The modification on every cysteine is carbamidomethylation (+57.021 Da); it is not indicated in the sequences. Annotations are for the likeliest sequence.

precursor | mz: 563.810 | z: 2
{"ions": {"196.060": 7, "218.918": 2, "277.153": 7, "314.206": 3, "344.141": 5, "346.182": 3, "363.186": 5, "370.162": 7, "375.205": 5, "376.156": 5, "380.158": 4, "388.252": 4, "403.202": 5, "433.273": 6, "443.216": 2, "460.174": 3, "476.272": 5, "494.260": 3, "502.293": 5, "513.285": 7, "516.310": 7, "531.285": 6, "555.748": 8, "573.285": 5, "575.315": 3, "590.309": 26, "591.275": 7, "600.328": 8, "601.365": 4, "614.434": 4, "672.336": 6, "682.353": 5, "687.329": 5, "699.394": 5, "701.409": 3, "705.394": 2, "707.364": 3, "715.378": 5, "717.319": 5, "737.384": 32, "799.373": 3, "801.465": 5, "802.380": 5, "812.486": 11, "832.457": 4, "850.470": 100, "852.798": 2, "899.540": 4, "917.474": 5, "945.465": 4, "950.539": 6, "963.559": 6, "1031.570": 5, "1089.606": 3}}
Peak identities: y3 +SEK = 363.186, y4 +L = 476.272, y5 +N = 590.309, y6 +F = 737.384, y7 +L = 850.470, y8 +L = 963.559, b2 +YL = 277.153, y5-NH3 = 573.285, y7-H2O = 832.457, int LFN = 375.205
Match: YLLFNLSEK
Probability: 0.99
Not ruled out: none
Elemental formula: C54H83N11O15
Calculated mass: 1125.6070 Da
Matched intensity: 48%
Bond coverage: 6 of 8
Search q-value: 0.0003
Protein's organism: Mus musculus

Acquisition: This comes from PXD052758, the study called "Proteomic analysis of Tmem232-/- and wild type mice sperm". The analysed material came from Mus musculus. Sample conditions: material: sperm from caudal epididymis; time: 8 weeks old; multiplexed genotypes: Tmem232 knockout and wild type. Protease: trypsin. For these measurements the instrument was timsTOF Pro. The software merged each recognised isotope cluster into one peak at charge 1.